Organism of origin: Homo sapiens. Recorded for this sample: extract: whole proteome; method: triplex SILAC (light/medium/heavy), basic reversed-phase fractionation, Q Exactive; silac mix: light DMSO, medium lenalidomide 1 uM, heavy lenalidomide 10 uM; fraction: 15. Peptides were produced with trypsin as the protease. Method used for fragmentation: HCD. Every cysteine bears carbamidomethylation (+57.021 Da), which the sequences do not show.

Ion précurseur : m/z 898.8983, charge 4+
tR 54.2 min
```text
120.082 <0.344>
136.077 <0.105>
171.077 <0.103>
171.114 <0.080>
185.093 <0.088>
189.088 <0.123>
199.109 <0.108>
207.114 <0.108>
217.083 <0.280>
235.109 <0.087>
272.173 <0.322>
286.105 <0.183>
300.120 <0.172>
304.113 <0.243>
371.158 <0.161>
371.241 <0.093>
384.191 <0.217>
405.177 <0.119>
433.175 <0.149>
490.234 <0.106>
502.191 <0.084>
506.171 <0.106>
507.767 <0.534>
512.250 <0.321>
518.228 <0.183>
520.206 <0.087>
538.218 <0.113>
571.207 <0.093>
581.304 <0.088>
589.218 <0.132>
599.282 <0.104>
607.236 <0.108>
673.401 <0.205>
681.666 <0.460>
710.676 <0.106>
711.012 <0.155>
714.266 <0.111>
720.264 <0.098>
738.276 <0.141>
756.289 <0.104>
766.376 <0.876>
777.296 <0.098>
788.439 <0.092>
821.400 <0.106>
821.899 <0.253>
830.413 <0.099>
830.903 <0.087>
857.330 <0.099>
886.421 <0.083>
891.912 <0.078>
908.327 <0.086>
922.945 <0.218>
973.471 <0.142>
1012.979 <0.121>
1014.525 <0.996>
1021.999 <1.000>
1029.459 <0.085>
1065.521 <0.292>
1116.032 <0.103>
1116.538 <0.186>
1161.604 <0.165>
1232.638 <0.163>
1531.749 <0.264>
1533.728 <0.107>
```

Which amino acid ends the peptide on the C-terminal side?
Arginine [R].

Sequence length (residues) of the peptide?
Residue count: 34.

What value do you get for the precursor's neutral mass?
The calculation (m/z − 1.00728) × 4 returns 3591.564 Da.

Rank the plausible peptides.
1. TDSFSSMTSDSDTTSPTGQQPSDAFPEDSSKVPR | 99%

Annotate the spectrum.
y19²⁺ = 1021.999, y9 = 1014.525, y14²⁺ = 766.376, y9²⁺ = 507.767, y19³⁺ = 681.666, immonium F = 120.082, y2 = 272.173, internal PTGQQ = 512.250, y20²⁺ = 1065.521, b2 = 217.083, y14 = 1531.749, y15-NH3²⁺ = 821.899, b3 = 304.113, y17²⁺ = 922.945, internal PTGQ = 384.191, y6 = 673.401, y21²⁺ isotope = 1116.538, internal PSDAF = 518.228, b3-H2O = 286.105, internal PSD = 300.120, y10 = 1161.604, y11 = 1232.638, internal PSDA = 371.158, y20³⁺ isotope = 711.012, b4-H2O = 433.175, y18²⁺ = 973.471, b7-H2O = 738.276, a2 = 189.088, y19-H2O²⁺ = 1012.979, b5 = 538.218, internal PT = 199.109, internal SF-CO = 207.114, b6-H2O = 607.236, y15-H2O²⁺ = 821.400, y20³⁺ = 710.676, b7 = 756.289, y21²⁺ = 1116.032, b8 = 857.330, y15²⁺ = 830.413, y3 = 371.241, y7 = 788.439, y10²⁺ = 581.304, internal SP = 185.093, internal SF = 235.109, b5-H2O = 520.206, internal PT-CO = 171.114

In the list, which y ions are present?
y2, y3, y6, y7, y9, y10, y11, y14, y15, y17, y18, y19, y20 and y21.

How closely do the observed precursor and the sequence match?
A theoretical m/z of 898.8931 puts the error at +5.8 ppm.

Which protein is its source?
Rho GTPase-activating protein 25 (ARHGAP25, P42331), residues 393 to 426.

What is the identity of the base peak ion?
At m/z 1021.999: y19²⁺, corresponding to the last 19 residues (PTGQQPSDAFPEDSSKVPR), charge 2+.